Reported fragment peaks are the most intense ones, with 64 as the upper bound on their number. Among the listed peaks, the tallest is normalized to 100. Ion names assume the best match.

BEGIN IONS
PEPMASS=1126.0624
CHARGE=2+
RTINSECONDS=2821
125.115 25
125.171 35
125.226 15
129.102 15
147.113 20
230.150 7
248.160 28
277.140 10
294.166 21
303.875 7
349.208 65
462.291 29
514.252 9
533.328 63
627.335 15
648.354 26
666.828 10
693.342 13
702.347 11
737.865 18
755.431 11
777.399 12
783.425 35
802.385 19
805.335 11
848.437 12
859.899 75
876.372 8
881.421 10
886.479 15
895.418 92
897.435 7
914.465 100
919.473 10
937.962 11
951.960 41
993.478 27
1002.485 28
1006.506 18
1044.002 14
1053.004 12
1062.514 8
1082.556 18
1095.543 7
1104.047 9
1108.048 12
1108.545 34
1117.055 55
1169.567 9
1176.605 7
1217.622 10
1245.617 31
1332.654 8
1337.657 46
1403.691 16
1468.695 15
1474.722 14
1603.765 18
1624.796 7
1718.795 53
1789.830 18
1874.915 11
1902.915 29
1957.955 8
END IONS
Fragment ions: {"y1": 147.113, "y2": 248.160, "y3": 349.208, "y4": 462.291, "y5": 533.328, "y6": 648.354, "y7": 777.399, "y8": 848.437, "y9": 919.473, "y10": 1006.506, "y11": 1169.567, "y13": 1337.657, "y14": 1468.695, "y16": 1624.796, "y19": 1957.955, "b2": 294.166, "b4": 514.252, "b5": 627.335, "b7": 783.425, "b8": 914.465, "b10": 1082.556, "b11": 1245.617, "b12": 1332.654, "b12^2+": 666.828, "b13": 1403.691, "b13^2+": 702.347, "b14": 1474.722, "b14^2+": 737.865, "b15": 1603.765, "b15^2+": 802.385, "b16": 1718.795, "b16^2+": 859.899, "b17": 1789.830, "b17^2+": 895.418, "b18": 1902.915, "b18^2+": 951.960, "b19^2+": 1002.485, "b20^2+": 1053.004, "y1-18": 129.102, "y2-18": 230.150, "b2-17": 277.140, "b8-17": 897.435, "b13-18^2+": 693.342, "b19-18^2+": 993.478, "b20-18^2+": 1044.002, "a7": 755.431, "a11": 1217.622, "a18": 1874.915, "p-18^2+": 1117.055}
Match: HRGYLGVMPAYSAAEDALTTK 0.99
Mods: none | Molecular formula: C99H155N27O31S | Monoisotopic mass: 2250.1103 Da | Error: -0.0 ppm | Explained intensity: 85% | Backbone bonds with an ion: 16 of 20 | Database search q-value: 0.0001 | Protein match: Ketimine reductase mu-crystallin (CRYM, Q14894) | Position in protein: 55-75 | Protein's organism: Homo sapiens | Residues the ladder does not order: H1-R2, G3-Y4, G6-V7, P9-A10

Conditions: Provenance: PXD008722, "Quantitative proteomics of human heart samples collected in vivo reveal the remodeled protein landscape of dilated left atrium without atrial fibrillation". The sample was obtained from Homo sapiens. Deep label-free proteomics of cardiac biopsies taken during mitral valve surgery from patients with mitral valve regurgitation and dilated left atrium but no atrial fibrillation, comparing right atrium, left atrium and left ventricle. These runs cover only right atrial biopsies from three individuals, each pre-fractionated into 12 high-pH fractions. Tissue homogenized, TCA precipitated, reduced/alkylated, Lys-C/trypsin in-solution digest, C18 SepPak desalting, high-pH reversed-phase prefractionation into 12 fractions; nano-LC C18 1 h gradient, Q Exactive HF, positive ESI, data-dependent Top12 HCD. Sample details: material: right atrium biopsy; clinical group: mitral valve regurgitation; fraction: 4. Proteolysis was carried out with trypsin. Acquired with HCD fragmentation.